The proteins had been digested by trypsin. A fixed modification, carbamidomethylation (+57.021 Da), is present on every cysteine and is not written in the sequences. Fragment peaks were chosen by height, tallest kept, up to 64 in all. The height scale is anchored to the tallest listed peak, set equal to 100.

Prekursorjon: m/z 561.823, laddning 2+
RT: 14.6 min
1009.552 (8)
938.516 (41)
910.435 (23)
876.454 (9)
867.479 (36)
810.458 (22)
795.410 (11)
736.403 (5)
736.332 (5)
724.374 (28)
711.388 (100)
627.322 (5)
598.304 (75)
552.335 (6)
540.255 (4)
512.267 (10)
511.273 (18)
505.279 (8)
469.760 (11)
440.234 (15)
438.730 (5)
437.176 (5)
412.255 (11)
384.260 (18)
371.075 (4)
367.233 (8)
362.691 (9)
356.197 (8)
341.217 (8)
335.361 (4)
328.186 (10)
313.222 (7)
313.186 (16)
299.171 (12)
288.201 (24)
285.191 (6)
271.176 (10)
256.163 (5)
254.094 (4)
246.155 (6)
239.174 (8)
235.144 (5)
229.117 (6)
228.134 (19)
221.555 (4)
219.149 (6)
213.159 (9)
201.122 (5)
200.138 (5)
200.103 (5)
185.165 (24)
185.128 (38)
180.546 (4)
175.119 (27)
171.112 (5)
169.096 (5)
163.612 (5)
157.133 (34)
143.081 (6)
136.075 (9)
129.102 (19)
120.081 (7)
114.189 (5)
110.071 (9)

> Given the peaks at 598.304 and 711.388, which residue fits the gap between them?
That is a gap of 113.084, so it matches leucine or isoleucine (L/I) (residue mass 113.084).

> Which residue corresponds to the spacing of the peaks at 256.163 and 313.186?
Delta = 57.023; match: glycine (G) (residue mass 57.021).

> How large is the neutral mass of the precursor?
1121.631 Da. Working: subtract the proton mass 1.00728 from the m/z, then multiply by 2.

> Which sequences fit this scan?
LAAGVLSAGHAR
Probability correct: 0.99

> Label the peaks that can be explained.
110.07: H immonium
143.08: internal AA
157.13: a_2
175.12: y_1
185.13: b_2
185.17: internal VL-CO
200.10: internal AAG
201.12: internal LS
213.16: internal VL
228.13: internal AGV
246.16: y_2
256.16: b_3
285.19: a_4
299.17: internal AAGV
313.19: b_4
341.22: internal AGVL
356.20: y_7++
384.26: a_5
412.26: b_5
440.23: y_4
469.76: y_10++
505.28: y_11++
511.27: y_5
598.30: y_6
711.39: y_7
810.46: y_8
867.48: y_9
938.52: y_10
1009.55: y_11

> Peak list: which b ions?
b2, b3, b4 and b5.

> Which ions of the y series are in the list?
y1, y2, y4, y5, y6, y7, y8, y9, y10 and y11.